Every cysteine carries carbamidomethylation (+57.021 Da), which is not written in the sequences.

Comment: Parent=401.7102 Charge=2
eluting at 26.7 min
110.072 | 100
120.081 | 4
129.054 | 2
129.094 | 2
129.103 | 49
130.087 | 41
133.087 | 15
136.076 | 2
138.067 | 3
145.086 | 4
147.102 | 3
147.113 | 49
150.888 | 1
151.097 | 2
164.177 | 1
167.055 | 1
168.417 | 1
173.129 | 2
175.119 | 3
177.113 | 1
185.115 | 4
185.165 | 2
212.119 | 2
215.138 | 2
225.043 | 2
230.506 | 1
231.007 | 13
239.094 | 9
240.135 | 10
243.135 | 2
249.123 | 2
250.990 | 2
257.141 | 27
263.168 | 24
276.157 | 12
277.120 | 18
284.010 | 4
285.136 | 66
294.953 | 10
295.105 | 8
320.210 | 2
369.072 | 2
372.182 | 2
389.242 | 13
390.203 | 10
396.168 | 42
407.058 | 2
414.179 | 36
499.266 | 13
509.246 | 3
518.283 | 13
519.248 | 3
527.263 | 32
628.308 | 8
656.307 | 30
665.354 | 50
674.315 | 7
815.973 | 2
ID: HFELEK
Estimated confidence: 0.80
Competing matches: HFEIEK (0.15)
Mass alone cannot separate the I and L versions.
Observed mass: 801.406 Da
Identified fragments, assuming the first:
110.072 → imm. H
120.081 → imm. F
129.103 → y1-H2O
130.087 → y1-NH3
147.113 → y1
215.138 → internal-EL-CO
243.135 → internal-EL
249.123 → internal-FE-CO
257.141 → a2
276.157 → y2
277.120 → internal-FE
285.136 → b2
389.242 → y3
390.203 → internal-FEL
396.168 → b3-H2O
414.179 → b3
499.266 → a4
518.283 → y4
519.248 → internal-FELE
527.263 → b4
628.308 → a5
656.307 → b5
665.354 → y5

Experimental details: Origin (species): Homo sapiens. Proteins were cut into peptides with trypsin. Fragmentation used: HCD.